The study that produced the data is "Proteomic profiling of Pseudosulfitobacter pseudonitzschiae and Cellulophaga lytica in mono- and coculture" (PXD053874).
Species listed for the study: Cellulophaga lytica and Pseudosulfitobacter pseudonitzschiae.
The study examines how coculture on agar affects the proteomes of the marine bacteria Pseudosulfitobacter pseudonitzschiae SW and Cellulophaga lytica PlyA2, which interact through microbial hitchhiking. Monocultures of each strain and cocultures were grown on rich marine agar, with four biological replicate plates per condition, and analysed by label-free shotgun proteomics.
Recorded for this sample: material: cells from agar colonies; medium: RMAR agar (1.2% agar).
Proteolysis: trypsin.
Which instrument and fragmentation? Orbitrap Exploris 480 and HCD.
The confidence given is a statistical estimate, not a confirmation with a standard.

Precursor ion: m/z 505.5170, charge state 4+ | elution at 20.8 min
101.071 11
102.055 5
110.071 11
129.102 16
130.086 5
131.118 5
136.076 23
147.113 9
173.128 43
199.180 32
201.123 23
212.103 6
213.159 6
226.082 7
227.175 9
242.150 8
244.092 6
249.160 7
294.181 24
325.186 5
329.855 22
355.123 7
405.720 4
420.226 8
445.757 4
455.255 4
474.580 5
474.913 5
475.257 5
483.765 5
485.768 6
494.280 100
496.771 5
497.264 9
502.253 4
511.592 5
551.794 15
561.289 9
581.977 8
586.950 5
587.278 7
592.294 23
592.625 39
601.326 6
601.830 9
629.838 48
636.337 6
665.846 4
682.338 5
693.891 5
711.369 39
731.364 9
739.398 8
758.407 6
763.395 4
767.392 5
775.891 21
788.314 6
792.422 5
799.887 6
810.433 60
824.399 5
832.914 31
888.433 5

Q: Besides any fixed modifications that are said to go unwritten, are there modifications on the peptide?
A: The answer is no.

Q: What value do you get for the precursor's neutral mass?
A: 2018.039 Da. Working: subtract the proton mass 1.00728 from the m/z, then multiply by 4.

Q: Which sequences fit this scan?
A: ILQNEYGVDPKRMTAAGR
Posterior probability: 99%

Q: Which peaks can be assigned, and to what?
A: 101.071 (imm Q), 102.055 (imm E), 136.076 (imm Y), 199.180 (a2), 226.082 (internal NE-H2O), 227.175 (b2), 242.150 (internal LQ), 244.092 (internal NE), 329.855 (y9^3), 420.226 (y12^3), 445.757 (y8^2), 474.580 (y13^3), 474.913 (y13^3 M+1), 485.768 (y9-NH3^2), 494.280 (y9^2), 551.794 (y10^2), 601.326 (y11^2), 601.830 (y11^2 M+1), 629.838 (y12^2), 711.369 (y13^2), 775.891 (y14^2), 824.399 (y15-NH3^2), 832.914 (y15^2), 888.433 (y16-NH3^2)

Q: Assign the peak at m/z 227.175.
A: The ion observed at m/z 227.175 is b2. It represents the first 2 residues (IL), charge 1+.

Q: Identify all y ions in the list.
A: y8, y9, y10, y11, y12, y13, y14 and y15.